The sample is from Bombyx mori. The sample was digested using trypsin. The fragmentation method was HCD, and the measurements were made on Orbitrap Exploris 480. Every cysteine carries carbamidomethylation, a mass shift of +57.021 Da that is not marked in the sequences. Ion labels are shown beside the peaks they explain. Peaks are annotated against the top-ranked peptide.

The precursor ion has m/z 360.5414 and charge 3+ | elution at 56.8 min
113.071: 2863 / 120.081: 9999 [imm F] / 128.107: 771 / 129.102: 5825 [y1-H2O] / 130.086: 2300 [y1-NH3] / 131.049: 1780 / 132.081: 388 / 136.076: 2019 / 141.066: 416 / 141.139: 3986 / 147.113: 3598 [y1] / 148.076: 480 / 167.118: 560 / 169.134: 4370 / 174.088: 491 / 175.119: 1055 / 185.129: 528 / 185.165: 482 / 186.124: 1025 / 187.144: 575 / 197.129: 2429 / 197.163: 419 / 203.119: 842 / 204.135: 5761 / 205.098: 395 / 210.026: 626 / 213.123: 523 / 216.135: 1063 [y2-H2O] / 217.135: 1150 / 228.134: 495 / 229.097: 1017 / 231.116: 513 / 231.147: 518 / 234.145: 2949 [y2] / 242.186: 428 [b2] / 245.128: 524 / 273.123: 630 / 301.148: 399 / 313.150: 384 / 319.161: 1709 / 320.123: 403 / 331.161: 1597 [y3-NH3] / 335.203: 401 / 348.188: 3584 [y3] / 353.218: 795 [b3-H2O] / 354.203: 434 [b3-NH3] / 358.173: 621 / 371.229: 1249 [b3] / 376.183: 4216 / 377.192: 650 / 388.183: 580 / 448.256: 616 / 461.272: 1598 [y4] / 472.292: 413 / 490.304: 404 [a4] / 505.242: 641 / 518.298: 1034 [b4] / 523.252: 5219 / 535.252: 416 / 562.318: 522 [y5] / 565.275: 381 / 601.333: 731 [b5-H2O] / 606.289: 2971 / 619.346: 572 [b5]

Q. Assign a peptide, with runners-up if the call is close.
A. KLEFTINSK
Conf.: 99%

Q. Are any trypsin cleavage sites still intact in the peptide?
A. Yes, 1: after K1.

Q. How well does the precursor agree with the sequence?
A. +0.1 ppm, based on a calculated m/z of 360.5414.

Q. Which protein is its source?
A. Apolipophorins (A0A8R2AHC4), residues 1838 to 1846; the same sequence is also encoded elsewhere (other genes: 2).

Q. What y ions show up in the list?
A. y1, y2, y3, y4 and y5.